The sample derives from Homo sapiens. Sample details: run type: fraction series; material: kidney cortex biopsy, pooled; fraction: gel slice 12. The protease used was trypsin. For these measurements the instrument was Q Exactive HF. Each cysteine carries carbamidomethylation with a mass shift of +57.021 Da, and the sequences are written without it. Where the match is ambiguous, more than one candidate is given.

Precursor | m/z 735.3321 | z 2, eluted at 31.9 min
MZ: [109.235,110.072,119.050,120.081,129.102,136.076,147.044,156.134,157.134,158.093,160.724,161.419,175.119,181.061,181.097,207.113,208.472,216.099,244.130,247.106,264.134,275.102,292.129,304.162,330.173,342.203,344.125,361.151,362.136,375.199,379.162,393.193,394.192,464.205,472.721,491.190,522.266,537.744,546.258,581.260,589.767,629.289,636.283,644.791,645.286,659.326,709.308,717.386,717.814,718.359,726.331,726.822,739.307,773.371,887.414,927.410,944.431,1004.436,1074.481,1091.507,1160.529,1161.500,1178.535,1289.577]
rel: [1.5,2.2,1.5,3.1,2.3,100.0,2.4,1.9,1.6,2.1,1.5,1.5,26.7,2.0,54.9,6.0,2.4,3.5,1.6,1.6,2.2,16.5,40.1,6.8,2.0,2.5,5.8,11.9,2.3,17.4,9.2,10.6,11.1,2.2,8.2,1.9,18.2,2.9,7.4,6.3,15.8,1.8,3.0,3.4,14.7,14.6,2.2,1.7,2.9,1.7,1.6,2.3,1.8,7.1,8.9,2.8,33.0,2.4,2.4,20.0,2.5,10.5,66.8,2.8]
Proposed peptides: {"YQSFGNNHFAER": "very strong, 99%"}
Mods: none; Intensity explained: 79%; Backbone bonds with an ion: 10 of 11; Protein match: UDP-glucuronosyltransferase 1A6 (UGT1A6, P19224); Order not fixed by the main ion series: Y1-Q2
Annotation: 110.072 -> imm(H) | 120.081 -> imm(F) | 136.076 -> imm(Y) | 158.093 -> y1-NH3 | 175.119 -> y1 | 216.099 -> QS internal | 264.134 -> a2 | 275.102 -> b2-NH3 | 292.129 -> b2 | 304.162 -> y2 | 361.151 -> b3-H2O | 362.136 -> b3-NH3 | 375.199 -> y3 | 379.162 -> b3 | 464.205 -> y8-NH3^2 | 472.721 -> y8^2 | 522.266 -> y4 | 537.744 -> y9-NH3^2 | 546.258 -> y9^2 | 581.260 -> y10-NH3^2 | 589.767 -> y10^2 | 644.791 -> y11-H2O^2 | 645.286 -> y11-NH3^2 | 659.326 -> y5 | 726.331 -> parent-H2O^2 | 726.822 -> parent-NH3^2 | 773.371 -> y6 | 887.414 -> y7 | 927.410 -> y8-NH3 | 944.431 -> y8 | 1074.481 -> y9-NH3 | 1091.507 -> y9 | 1160.529 -> y10-H2O | 1161.500 -> y10-NH3 | 1178.535 -> y10 | 1289.577 -> y11-NH3